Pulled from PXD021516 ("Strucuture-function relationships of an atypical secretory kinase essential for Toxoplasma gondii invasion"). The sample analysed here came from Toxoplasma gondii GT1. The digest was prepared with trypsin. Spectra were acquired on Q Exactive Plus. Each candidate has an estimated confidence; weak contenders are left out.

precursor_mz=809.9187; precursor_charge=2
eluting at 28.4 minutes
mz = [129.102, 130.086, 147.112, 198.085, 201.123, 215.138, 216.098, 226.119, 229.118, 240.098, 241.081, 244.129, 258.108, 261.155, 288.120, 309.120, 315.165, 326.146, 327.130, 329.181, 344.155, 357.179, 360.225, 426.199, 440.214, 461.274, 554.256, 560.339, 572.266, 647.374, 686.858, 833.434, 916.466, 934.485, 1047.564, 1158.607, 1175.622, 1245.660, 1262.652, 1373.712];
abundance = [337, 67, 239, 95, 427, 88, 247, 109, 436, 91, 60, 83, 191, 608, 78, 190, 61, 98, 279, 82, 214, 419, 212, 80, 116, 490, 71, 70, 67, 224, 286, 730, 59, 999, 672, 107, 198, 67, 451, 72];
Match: VEQSQLTGESVTVNK
Confidence: 0.99
Not ruled out: -
Formula: C67H115N19O27
Theoretical neutral mass: 1617.8210 Da
Precursor error: +1.2 ppm
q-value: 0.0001
Protein: P-type Ca(2+) transporter (TGGT1_230420, A0A125YSA2)
Position in protein: 215-229
Neutral mass: 1617.823 Da
Peak assignments:
129.102: y1-H2O+
130.086: y1-NH3+
147.112: y1+
198.085: internal QS-H2O
201.123: a2+
215.138: internal LT
216.098: internal QS
229.118: b2+
240.098: internal EQ-H2O
244.129: y2-NH3+
258.108: internal EQ
261.155: y2+
288.120: internal TGE
315.165: internal TVN
326.146: internal QSQ-H2O
329.181: a3+
344.155: internal QSQ
357.179: b3+
360.225: y3+
426.199: b4-H2O+
461.274: y4+
554.256: b5-H2O+
560.339: y5+
572.266: b5+
647.374: y6+
686.858: y13-H2O++
833.434: y8+
916.466: y9-H2O+
934.485: y9+
1047.564: y10+
1158.607: y11-NH3+
1175.622: y11+
1262.652: y12+